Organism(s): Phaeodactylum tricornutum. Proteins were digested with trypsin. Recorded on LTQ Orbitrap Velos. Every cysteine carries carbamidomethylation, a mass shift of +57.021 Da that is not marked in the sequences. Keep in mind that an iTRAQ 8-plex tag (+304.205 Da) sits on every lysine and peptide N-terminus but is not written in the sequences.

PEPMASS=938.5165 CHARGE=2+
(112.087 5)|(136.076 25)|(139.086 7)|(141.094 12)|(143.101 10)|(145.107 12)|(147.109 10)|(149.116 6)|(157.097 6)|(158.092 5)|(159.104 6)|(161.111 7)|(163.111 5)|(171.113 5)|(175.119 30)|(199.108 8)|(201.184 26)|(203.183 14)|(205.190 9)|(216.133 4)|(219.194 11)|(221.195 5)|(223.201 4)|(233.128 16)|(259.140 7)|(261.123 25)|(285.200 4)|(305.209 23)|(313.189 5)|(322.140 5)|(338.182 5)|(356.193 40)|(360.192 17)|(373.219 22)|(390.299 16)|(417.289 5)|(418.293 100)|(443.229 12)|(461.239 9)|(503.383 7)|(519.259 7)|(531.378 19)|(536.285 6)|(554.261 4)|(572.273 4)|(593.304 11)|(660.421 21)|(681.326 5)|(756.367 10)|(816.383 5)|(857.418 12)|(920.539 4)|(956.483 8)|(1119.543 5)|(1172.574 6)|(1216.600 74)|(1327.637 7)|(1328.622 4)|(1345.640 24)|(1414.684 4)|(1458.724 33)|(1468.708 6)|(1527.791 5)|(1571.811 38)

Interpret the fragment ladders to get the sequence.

With a charge of 2+, the precursor at m/z 938.5165 amounts to 1875.018 Da as a neutral molecule.

y ions: C-terminus first, starting mass water plus a proton (19.018):
y1 175.119: +156.101 = R
y3 373.219: +198.100 = a gap (could be P + T, in either order)
y4 536.285: +163.066 = Y
y5 593.304: +57.019 = G
y6 756.367: +163.063 = Y
y7 857.418: +101.051 = T
y8 956.483: +99.065 = V
y9 1119.543: +163.060 = Y
y10 1216.600: +97.057 = P
y11 1345.640: +129.040 = E
y12 1458.724: +113.084 = L/I
Final y -> MH+: 417.30 = L/I with the terminal +304.21

b series from the N-terminal end, starting value H+ (1.007):
b1 418.293: +417.286 = L/I with the terminal +304.21
b2 531.378: +113.085 = L/I
b3 660.421: +129.043 = E
b5 920.539: +260.118 = a gap (could be L/I + M(+15.99), or P + Y, in either order)

Reading, N- to C-terminus: LLEPYVTYGY[198.100 Da]R (unresolved stretches are given as masses). Mass does not tell L from I, so L stands for either.

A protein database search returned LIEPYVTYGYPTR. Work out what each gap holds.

- PT: calculated 198.100, observed 198.100
The whole peptide comes to 1875.009 Da, against 1875.018 measured.

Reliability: very strong, 99%
Explained peaks: 175.119 = y1; 373.219 = y3; 536.285 = y4; 593.304 = y5; 756.367 = y6; 857.418 = y7; 956.483 = y8; 1119.543 = y9; 1216.600 = y10; 1345.640 = y11; 1458.724 = y12; 418.293 = b1; 531.378 = b2; 660.421 = b3; 920.539 = b5; 158.092 = y1-NH3; 259.140 = y2-NH3; 356.193 = y3-NH3; 519.259 = y4-NH3; 1327.637 = y11-H2O; 1328.622 = y11-NH3; 390.299 = a1; 503.383 = a2; 171.113 = int PT-CO; 199.108 = int PT; 233.128 = int PY-CO; 261.123 = int PY; 322.140 = int TYG; 360.192 = int PYV; 461.239 = int PYVT; 681.326 = int PYVTYG; 112.087 = imm. R-NH3; 136.076 = imm. Y